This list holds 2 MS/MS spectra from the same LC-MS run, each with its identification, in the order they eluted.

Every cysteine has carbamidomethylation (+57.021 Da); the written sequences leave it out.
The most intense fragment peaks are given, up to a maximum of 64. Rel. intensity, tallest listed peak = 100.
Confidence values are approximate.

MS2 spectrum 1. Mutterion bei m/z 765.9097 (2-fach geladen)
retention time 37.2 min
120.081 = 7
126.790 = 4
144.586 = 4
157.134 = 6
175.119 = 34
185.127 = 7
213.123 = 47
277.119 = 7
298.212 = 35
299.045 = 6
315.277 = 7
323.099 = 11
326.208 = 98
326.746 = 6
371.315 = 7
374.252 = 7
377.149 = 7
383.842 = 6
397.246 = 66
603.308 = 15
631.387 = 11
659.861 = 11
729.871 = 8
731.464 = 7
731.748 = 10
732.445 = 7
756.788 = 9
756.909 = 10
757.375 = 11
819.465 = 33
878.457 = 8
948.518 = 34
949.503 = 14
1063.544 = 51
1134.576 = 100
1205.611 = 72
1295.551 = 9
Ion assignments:
- y1 +R, 175.119
- y3 +AK, 374.252
- y6 +GSI, 631.387
- y7 +T, 732.445
- y8 +S, 819.465
- y9 +E, 948.518
- y10 +D, 1063.544
- y11 +A, 1134.576
- y12 +A, 1205.611
- y12++, 603.308
- y13++ +L, 659.861
- b2 +(ac)-GI, 213.123
- b3 +L, 326.208
- b4 +A, 397.246
- a2, 185.127
- a3, 298.212
- p-H2O++, 756.909
Candidate peptides:
1. (ac)-GILAADESTGSIAKR (prob. 0.99)

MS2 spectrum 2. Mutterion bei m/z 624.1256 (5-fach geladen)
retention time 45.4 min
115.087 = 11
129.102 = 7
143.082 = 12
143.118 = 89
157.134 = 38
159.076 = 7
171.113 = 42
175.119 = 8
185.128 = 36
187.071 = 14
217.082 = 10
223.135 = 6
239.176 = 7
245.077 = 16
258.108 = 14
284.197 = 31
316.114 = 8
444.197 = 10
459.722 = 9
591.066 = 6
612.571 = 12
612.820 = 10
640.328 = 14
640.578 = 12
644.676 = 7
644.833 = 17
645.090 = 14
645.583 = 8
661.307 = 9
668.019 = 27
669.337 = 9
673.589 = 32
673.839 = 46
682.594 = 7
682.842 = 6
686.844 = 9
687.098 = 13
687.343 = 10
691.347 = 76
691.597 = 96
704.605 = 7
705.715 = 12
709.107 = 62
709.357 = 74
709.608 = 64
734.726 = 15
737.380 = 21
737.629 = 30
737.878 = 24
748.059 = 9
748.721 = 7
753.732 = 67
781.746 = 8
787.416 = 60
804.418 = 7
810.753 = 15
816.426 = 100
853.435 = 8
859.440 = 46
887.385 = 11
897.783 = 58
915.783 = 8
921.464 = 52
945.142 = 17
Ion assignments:
- y1 +R, 175.119
- y3++ +NR, 223.135
- y7++, 459.722
- y17+++, 668.019
- y18+++ +I, 705.715
- y19+++ +S, 734.726
- y20+++ +G, 753.732
- y21+++ +T, 787.416
- y22+++ +S, 816.426
- y23+++ +E, 859.440
- y24+++ +D, 897.783
- y25+++ +A, 921.464
- y26+++ +A, 945.142
- b2 +GI, 171.113
- b3 +L, 284.197
- a2, 143.118
- internal AA-CO, 115.087
- internal AA, 143.082
- internal LA-CO, 157.134
- internal TG, 159.076
- internal LA, 185.128
- internal AD, 187.071
- internal ES, 217.082
- internal DE, 245.077
- internal AAD, 258.108
- internal ADE, 316.114
Candidate peptides:
1. GILAADESTGSIAKRLQSIGTENTEENRR (prob. 0.99)

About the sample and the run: The analysed material came from Homo sapiens. Protein cleavage by trypsin. Ions fragmented via HCD.